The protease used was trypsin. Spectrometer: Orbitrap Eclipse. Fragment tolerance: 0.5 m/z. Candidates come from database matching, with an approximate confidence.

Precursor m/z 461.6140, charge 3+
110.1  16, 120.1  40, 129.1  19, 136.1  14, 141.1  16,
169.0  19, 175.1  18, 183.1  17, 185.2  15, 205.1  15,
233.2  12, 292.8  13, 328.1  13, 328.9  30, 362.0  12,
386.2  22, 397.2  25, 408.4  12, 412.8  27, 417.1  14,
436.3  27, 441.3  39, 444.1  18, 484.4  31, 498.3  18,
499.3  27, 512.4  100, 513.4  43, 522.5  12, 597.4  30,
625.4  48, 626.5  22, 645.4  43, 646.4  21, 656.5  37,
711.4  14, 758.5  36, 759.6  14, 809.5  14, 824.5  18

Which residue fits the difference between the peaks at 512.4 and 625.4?
The spacing comes out at 113.0. That corresponds to leucine or isoleucine (L/I), residue mass 113.1.

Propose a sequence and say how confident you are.
RVANALLFTHLK
How sure: 99%

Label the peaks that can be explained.
- y3, 397.2
- y4, 498.3
- y5, 645.4
- y6, 758.5
- y7(2+), 436.3
- b4, 441.3
- b5, 512.4
- b6, 625.4
- a5, 484.4
- imm H, 110.1
- imm F, 120.1
- b5 iso1, 513.4
- b6 iso1, 626.5
- y5 iso1, 646.4
- y6 iso1, 759.6

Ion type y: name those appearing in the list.
y3, y4, y5, y6 and y7.